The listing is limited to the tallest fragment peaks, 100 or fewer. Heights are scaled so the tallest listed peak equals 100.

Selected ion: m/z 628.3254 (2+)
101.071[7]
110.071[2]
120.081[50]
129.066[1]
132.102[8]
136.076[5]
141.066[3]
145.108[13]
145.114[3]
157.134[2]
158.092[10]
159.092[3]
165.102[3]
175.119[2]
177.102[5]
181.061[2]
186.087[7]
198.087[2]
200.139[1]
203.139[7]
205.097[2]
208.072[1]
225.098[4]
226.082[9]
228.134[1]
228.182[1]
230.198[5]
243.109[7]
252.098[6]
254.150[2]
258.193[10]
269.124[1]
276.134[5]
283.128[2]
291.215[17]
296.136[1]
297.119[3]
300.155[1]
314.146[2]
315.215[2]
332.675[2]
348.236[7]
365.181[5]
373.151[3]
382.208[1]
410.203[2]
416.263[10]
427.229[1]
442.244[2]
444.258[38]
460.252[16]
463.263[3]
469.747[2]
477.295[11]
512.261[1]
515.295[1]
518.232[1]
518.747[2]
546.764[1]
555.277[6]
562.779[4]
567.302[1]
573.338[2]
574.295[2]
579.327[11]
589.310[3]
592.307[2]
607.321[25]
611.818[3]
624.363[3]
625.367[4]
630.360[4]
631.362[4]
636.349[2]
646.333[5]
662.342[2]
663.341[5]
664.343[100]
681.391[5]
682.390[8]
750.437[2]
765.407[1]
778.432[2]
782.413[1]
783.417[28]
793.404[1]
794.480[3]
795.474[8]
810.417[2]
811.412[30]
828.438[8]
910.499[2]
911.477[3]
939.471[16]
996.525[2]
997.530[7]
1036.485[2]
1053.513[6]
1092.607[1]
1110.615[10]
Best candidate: (itraq4)-LGEYGFQNAI (confidence 0.50); else (itraq4)-LGEYGFQNAL (confidence 0.50)
I/L variants: identical fragment masses.
Marked peaks (best match): Imm-Q 101.071, Imm-F 120.081, y1 132.102, Imm-Y 136.076, tag ion 145.108, NA-CO internal 158.092, GF-CO internal 177.102, NA internal 186.087, y2 203.139, GF internal 205.097, a1 230.198, QN internal 243.109, b1 258.193, FQ internal 276.134, y3-NH3 300.155, QNA internal 314.146, b2 315.215, a3 416.263, y4-H2O 427.229, b3 444.258, a4 579.327, b4-H2O 589.310, y5 592.307, b4 607.321, a5 636.349, b5-H2O 646.333, b5 664.343, a6 783.417, b6-H2O 793.404, b6 811.412, a7 911.477, b7 939.471, b8-NH3 1036.485, b8 1053.513

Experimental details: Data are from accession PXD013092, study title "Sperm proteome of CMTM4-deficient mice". The sample was prepared from Mus musculus. Digested with trypsin. Measurements were performed with Q Exactive as the instrument.